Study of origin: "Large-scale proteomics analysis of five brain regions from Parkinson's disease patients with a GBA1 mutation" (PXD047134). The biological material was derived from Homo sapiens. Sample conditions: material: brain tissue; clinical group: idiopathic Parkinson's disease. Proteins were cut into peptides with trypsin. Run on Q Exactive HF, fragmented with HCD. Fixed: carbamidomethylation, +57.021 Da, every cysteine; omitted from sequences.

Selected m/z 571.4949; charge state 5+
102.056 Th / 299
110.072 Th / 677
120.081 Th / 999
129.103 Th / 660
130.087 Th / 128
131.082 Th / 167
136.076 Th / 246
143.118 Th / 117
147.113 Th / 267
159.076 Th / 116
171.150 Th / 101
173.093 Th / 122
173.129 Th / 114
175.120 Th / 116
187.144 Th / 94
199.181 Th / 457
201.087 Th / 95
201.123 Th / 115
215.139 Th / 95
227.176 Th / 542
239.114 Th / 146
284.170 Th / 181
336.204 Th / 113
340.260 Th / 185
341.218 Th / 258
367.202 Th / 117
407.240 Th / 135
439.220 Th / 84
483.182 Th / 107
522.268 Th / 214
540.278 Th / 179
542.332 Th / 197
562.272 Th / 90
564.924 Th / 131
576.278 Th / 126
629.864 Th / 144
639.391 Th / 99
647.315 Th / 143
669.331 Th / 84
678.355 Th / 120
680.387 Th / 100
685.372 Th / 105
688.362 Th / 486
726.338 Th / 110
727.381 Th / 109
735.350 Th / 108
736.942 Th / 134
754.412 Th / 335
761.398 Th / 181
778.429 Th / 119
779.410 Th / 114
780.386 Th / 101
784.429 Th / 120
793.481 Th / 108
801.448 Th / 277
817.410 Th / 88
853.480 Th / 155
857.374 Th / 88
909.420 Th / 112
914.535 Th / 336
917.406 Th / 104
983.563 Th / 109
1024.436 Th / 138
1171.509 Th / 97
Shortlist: {"VVHAVDGTAENGIHPLSSSEVDELIHK": "90%"}
Mods: none
Calculated mass: 2852.4305 Da
Explained intensity: 30%
Bond coverage: 10 of 26
Organism: Homo sapiens
Observed mass: 2852.438 Da
Ion assignments:
102.056 → immonium E
110.072 → immonium H
129.103 → y1-H2O
130.087 → y1-NH3
147.113 → y1
171.150 → a2
284.170 → y2
336.204 → b3
407.240 → b4
639.391 → y5
678.355 → b7
727.381 → y13²⁺
754.412 → y6
761.398 → b8-H2O
779.410 → b8
853.480 → y7